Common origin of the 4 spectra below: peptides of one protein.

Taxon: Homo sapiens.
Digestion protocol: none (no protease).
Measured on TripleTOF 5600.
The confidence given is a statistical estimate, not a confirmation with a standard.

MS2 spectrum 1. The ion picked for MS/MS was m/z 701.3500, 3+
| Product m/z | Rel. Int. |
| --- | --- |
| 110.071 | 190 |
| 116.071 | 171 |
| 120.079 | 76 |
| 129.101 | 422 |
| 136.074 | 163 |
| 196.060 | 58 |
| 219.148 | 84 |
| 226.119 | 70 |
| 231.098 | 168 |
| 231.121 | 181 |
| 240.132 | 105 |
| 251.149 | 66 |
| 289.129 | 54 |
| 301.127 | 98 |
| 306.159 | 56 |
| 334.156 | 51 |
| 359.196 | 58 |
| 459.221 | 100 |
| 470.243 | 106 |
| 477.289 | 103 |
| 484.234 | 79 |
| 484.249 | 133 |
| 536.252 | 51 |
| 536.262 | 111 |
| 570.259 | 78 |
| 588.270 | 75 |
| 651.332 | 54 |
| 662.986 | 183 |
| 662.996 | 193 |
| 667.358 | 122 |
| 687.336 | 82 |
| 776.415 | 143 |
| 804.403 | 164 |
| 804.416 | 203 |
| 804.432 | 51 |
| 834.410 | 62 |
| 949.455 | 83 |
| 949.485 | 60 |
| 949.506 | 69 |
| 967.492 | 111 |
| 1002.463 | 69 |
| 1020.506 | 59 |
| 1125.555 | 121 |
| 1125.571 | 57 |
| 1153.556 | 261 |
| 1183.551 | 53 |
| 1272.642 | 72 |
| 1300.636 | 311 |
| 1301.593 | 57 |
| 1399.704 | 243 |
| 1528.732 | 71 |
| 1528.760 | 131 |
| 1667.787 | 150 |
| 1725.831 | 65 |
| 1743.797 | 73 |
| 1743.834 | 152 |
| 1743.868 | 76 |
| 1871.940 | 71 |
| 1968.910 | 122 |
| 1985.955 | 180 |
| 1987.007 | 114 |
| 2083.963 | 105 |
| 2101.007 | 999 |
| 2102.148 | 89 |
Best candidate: GSGSKHLHYWFVESQKDP, probability 99%
Ion assignments: [(110.071, "imm. H"), (116.071, "y1"), (120.079, "imm. F"), (136.074, "imm. Y"), (231.098, "y2"), (359.196, "y3"), (459.221, "internal SQKD"), (484.234, "b9^2"), (536.262, "b6-H2O"), (667.358, "b7"), (776.415, "a8"), (804.416, "b8"), (834.410, "y13-H2O^2"), (949.455, "y8"), (967.492, "b9"), (1125.571, "a10"), (1153.556, "b10"), (1272.642, "a11"), (1300.636, "b11"), (1399.704, "b12"), (1528.732, "b13"), (1667.787, "y13-H2O"), (1725.831, "b15-H2O"), (1743.834, "b15"), (1871.940, "b16"), (1968.910, "b17-H2O"), (1987.007, "b17")]

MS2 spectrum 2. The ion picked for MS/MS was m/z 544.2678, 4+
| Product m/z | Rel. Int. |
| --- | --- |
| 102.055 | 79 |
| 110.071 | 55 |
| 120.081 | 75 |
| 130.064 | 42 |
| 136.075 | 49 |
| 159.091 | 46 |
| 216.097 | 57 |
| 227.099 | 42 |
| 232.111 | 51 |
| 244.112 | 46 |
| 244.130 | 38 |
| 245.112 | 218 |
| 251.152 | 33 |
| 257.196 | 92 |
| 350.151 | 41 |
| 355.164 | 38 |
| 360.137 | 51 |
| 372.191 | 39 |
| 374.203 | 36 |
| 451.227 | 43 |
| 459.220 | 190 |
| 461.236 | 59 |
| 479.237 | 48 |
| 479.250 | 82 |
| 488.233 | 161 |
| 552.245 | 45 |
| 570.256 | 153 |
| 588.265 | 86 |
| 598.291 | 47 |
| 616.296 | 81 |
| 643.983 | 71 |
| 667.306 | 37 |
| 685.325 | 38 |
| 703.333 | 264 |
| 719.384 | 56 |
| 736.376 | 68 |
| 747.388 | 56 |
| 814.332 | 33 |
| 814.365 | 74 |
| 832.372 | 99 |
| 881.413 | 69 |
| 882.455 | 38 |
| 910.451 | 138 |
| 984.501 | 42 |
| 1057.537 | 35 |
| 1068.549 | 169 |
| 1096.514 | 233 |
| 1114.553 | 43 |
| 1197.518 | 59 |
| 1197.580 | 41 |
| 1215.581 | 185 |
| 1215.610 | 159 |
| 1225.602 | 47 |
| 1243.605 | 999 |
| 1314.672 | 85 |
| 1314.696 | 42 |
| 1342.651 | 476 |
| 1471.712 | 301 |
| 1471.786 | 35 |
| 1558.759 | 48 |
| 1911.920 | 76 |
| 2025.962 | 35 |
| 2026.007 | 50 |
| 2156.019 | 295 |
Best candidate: SGSKHLHYWFVESQKDPE, probability 99%
Ion assignments: [(102.055, "imm. E"), (110.071, "imm. H"), (120.081, "imm. F"), (136.075, "imm. Y"), (159.091, "imm. W"), (216.097, "internal SQ"), (227.099, "y2-H2O"), (244.130, "internal KD"), (245.112, "y2"), (251.152, "internal HL"), (350.151, "internal YW"), (360.137, "y3"), (372.191, "internal QKD"), (374.203, "b7^2"), (459.220, "internal SQKD"), (479.237, "b5-H2O"), (488.233, "y4"), (598.291, "y5-H2O"), (616.296, "y5"), (643.983, "b16^3"), (685.325, "y6-H2O"), (703.333, "y6"), (736.376, "b12^2"), (747.388, "b7"), (814.365, "y7-H2O"), (832.372, "y7"), (882.455, "a8"), (910.451, "b8"), (1068.549, "a9"), (1096.514, "b9"), (1215.610, "a10"), (1225.602, "b10-H2O"), (1243.605, "b10"), (1314.672, "a11"), (1342.651, "b11"), (1471.712, "b12"), (1558.759, "b13"), (1911.920, "b16-H2O")]

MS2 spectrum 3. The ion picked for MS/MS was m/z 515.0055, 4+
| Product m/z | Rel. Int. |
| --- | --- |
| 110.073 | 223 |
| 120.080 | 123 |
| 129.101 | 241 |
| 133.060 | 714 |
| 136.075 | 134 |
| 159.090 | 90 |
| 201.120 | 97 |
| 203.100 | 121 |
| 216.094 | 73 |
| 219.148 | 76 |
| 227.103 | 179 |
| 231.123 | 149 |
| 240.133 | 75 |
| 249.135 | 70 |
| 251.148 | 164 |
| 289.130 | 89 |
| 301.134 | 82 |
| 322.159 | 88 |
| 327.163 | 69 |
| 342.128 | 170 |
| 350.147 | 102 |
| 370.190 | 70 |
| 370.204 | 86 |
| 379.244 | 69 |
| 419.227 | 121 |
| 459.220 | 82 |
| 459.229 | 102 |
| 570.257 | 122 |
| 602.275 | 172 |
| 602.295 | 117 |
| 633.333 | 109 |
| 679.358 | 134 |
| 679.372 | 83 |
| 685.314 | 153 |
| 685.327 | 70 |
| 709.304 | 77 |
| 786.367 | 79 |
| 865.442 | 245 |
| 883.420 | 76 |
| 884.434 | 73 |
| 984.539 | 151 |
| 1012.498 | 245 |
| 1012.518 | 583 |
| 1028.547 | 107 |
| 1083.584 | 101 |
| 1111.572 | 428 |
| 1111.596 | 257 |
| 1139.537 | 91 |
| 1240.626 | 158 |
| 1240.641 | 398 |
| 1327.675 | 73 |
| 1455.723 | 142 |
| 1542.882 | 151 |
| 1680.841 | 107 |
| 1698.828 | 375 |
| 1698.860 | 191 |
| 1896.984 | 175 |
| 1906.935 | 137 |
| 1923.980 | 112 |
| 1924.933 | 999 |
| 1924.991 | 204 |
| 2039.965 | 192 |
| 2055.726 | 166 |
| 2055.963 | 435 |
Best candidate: KHLHYWFVESQKDPEN, probability 99%
Ion assignments: [(110.073, "imm. H"), (120.080, "imm. F"), (133.060, "y1"), (136.075, "imm. Y"), (159.090, "imm. W"), (216.094, "internal SQ"), (227.103, "internal PE"), (249.135, "b2-NH3"), (251.148, "internal HL"), (301.134, "internal HY"), (322.159, "internal YW-CO"), (342.128, "y3-NH3"), (350.147, "internal YW"), (379.244, "b3"), (459.220, "internal SQKD"), (602.275, "y5"), (679.372, "b5"), (865.442, "b6"), (1012.518, "b7"), (1083.584, "a8"), (1111.572, "b8"), (1240.626, "b9"), (1327.675, "b10"), (1455.723, "b11"), (1680.841, "b13-H2O"), (1698.828, "b13"), (1906.935, "b15-H2O"), (1924.933, "b15")]

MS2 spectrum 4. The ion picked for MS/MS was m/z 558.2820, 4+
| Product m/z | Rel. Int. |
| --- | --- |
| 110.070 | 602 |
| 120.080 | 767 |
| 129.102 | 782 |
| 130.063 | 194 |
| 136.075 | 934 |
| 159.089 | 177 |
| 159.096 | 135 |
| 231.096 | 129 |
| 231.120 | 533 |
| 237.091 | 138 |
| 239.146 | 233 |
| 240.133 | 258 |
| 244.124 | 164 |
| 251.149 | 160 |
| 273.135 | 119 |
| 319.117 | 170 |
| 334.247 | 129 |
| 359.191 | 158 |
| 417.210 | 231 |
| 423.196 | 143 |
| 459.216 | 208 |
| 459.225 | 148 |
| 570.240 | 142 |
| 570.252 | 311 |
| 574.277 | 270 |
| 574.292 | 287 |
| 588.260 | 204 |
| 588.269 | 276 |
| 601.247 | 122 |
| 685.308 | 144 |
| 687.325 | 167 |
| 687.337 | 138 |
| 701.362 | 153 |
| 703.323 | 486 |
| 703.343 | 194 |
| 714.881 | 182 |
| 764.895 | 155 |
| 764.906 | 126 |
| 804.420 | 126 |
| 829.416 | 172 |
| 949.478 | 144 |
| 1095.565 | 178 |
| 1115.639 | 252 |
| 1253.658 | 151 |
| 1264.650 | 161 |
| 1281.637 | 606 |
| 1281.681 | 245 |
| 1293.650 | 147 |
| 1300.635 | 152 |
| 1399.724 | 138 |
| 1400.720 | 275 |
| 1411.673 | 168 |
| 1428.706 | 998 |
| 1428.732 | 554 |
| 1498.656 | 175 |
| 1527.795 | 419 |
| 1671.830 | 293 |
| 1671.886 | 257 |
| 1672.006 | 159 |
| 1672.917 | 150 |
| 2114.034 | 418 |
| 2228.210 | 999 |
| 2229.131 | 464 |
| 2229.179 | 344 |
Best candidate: KGSGSKHLHYWFVESQKDP, probability 99%
Ion assignments: [(110.070, "imm. H"), (120.080, "imm. F"), (136.075, "imm. Y"), (159.089, "imm. W"), (231.096, "y2"), (244.124, "y4^2"), (359.191, "y3"), (417.210, "b5"), (459.216, "internal SQKD"), (574.277, "y5"), (685.308, "y6-H2O"), (701.362, "y18^3"), (703.323, "y6"), (714.881, "b12^2"), (949.478, "y8"), (1095.565, "b10"), (1253.658, "a11"), (1264.650, "b11-NH3"), (1281.637, "b11"), (1400.720, "a12"), (1411.673, "b12-NH3"), (1428.706, "b12"), (1527.795, "b13")]

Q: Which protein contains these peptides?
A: Lysosomal protective protein (CTSA, P10619).

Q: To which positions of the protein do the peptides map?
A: KGSGSKHLHYWFVESQKDP (55-73), GSGSKHLHYWFVESQKDP (56-73), SGSKHLHYWFVESQKDPE (57-74), KHLHYWFVESQKDPEN (60-75).

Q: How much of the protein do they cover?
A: 21 of 480 residues (4%).